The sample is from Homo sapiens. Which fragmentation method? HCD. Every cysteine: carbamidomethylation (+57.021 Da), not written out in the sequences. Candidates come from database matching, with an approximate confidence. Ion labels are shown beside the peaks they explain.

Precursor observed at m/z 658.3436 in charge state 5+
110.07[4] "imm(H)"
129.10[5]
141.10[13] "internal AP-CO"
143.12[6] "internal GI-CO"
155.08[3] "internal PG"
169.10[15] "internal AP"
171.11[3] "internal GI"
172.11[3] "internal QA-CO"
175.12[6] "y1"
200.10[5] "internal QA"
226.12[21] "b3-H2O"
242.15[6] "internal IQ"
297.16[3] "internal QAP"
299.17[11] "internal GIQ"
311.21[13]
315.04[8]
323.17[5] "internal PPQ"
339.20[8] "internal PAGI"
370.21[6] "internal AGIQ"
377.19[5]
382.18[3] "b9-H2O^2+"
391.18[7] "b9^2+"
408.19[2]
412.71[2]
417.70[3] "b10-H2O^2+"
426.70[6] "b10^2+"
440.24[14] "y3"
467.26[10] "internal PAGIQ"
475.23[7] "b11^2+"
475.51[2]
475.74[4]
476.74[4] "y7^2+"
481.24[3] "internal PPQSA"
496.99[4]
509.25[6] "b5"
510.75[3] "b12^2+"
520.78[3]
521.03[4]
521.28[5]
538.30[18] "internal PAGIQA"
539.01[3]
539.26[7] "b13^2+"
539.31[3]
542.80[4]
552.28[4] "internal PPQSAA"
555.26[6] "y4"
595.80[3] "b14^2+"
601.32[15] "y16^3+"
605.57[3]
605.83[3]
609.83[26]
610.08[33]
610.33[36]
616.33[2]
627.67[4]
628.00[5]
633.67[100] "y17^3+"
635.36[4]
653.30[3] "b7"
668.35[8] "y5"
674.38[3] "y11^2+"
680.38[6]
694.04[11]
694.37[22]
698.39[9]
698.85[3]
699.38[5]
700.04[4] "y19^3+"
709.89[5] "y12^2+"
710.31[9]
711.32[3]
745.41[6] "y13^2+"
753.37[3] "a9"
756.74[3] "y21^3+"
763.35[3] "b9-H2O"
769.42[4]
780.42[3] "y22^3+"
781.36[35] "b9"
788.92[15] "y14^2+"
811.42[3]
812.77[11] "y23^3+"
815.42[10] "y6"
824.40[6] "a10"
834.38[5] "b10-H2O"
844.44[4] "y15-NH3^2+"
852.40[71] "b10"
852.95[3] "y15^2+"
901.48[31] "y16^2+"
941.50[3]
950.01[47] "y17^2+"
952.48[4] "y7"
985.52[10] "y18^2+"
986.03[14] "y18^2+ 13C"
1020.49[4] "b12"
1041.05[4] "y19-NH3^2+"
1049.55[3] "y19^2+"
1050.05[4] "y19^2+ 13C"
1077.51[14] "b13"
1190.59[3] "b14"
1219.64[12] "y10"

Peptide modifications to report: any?
No, none.

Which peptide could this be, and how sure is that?
AATHQGSGAAPAGIQAPPQSAAKPGLHFIDQHR
Match probability: 0.99

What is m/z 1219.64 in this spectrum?
For m/z 1219.64, the assignment is y10: the last 10 residues (PGLHFIDQHR), charge 1+.

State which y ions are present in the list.
y1, y3, y4, y5, y6, y7, y10, y11, y12, y13, y14, y15, y16, y17, y18, y19, y21, y22 and y23.

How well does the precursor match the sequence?
Error in ppm: +3.3 (calculated m/z 658.3414).